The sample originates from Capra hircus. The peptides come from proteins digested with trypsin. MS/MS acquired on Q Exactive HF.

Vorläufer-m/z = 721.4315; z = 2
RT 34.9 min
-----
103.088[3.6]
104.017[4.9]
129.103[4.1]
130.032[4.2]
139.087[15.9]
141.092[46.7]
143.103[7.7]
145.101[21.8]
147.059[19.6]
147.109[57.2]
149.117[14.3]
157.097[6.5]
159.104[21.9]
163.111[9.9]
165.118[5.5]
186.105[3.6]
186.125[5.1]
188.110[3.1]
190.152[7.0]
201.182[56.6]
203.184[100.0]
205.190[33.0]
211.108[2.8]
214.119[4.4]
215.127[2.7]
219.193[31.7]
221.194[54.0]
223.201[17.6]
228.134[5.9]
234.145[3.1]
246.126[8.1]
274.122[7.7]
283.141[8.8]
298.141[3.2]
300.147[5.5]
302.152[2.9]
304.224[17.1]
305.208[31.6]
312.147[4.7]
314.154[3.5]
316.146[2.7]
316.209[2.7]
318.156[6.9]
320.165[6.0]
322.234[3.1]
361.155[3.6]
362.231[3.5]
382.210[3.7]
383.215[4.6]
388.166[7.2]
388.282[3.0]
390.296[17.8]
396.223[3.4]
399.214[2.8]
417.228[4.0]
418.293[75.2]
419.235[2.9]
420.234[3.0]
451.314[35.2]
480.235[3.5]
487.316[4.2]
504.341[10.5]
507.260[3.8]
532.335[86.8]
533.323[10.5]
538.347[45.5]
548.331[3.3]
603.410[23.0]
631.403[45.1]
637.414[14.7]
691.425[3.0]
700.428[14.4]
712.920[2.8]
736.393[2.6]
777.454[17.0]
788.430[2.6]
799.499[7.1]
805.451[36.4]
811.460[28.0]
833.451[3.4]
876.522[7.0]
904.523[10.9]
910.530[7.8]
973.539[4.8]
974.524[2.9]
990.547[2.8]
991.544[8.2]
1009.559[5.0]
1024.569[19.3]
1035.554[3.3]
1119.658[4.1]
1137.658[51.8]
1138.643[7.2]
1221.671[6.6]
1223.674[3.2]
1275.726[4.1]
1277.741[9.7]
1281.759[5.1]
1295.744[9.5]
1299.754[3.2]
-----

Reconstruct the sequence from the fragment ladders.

Precursor m/z 721.4315 at 2+ works out to 1440.848 Da neutral mass.

y series, reading in from the C-terminus, initial value water plus a proton (19.018):
y1 451.314: +432.296 = K(+304.21)
y2 538.347: +87.033 = S
y3 637.414: +99.067 = V
y ion 811.460: +174.046 = maybe S + S
y ion 910.530: +99.070 = V
y ion 1024.569: +114.039 = N
Remaining mass between the last y ion and MH+: 417.29 = L/I with the terminal +304.21

The b series is read from the N-terminus and starts from a proton (1.007):
b1 418.293: +417.286 = L/I with the terminal +304.21
b2 532.335: +114.042 = N
b3 631.403: +99.068 = V
b ion 805.451: +174.048 = maybe S + S
b ion 904.523: +99.072 = V
b ion 991.544: +87.021 = S
The last b ion falls 432.30 short of MH+ minus water, which corresponds to K(+304.21)

Reading, N- to C-terminus: [iTRAQ8plex]-LNV{174.048}VSK[iTRAQ8plex] (unresolved stretches are given as masses). Mass does not tell L from I, so L stands for either.

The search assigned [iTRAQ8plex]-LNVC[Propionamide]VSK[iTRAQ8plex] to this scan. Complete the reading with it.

174.048: C[Propionamide], 174.046 by calculation
The whole peptide comes to 1440.858 Da, against 1440.848 measured.

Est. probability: 90%
Fragment assignments:
* 361.155 = int. C[Propionamide]VS
* 390.296 = a(1)
* 418.293 = b(1)
* 451.314 = y(1)
* 504.341 = a(2)
* 532.335 = b(2)
* 538.347 = y(2)
* 603.410 = a(3)
* 631.403 = b(3)
* 637.414 = y(3)
* 712.920 = p-NH3++
* 777.454 = a(4)
* 788.430 = b(4)-NH3
* 805.451 = b(4)
* 811.460 = y(4)
* 876.522 = a(5)
* 904.523 = b(5)
* 910.530 = y(5)
* 973.539 = b(6)-H2O
* 974.524 = b(6)-NH3
* 991.544 = b(6)
* 1024.569 = y(6)